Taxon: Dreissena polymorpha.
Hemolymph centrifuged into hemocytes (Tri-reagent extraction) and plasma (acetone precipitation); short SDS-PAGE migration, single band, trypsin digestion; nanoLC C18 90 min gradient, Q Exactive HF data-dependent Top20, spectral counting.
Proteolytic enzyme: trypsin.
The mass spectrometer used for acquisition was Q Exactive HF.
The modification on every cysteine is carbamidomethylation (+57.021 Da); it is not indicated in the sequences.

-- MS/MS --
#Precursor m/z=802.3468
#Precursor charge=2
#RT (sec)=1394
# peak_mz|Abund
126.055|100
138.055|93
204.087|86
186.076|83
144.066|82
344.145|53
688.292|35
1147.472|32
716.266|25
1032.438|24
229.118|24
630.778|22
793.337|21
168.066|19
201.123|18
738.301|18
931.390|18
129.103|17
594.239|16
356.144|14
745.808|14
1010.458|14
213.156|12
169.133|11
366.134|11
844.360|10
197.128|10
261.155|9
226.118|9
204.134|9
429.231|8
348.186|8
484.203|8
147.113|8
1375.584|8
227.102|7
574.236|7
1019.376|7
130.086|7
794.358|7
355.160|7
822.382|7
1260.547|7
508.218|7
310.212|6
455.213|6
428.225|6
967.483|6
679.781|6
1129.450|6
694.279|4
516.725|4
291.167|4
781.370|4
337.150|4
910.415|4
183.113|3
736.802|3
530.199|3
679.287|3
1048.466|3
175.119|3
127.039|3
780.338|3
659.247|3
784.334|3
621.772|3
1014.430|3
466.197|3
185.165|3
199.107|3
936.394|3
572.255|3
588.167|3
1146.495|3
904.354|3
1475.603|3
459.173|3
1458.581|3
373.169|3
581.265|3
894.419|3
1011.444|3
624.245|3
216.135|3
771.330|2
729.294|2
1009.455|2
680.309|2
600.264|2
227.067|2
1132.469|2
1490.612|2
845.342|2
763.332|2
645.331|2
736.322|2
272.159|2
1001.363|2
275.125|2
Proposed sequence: LDDLDTSKGECSGGK and a sodium ion in place of a proton (+21.982 Da), position not fixed by the fragments (confidence 0.90)
Observed mass: 1602.679 Da
Peak assignments: 129.103: y1-H2O, 130.086: y1-NH3, 147.113: y1, 201.123: a2, 204.134: y2, 229.118: b2, 261.155: y3, 337.150: internal-KGE(na), 344.145: b3, 348.186: y4, 459.173: internal-DDLD, 466.197: y9^2, 508.218: y5, 516.725: y10^2, 572.255: b5, 574.236: y11^2, 621.772: y12-H2O^2, 630.778: y12^2, 659.247: y6, 679.287: y13-H2O^2, 679.781: y13-NH3^2, 688.292: y13^2, 716.266: y7, 729.294: b14^2, 736.802: y14-H2O^2, 745.808: y14^2, 793.337: prec-H2O^2, 844.360: y8, 931.390: y9, 1014.430: y10-H2O, 1032.438: y10, 1129.450: y11-H2O, 1147.472: y11, 1260.547: y12, 1375.584: y13, 1490.612: y14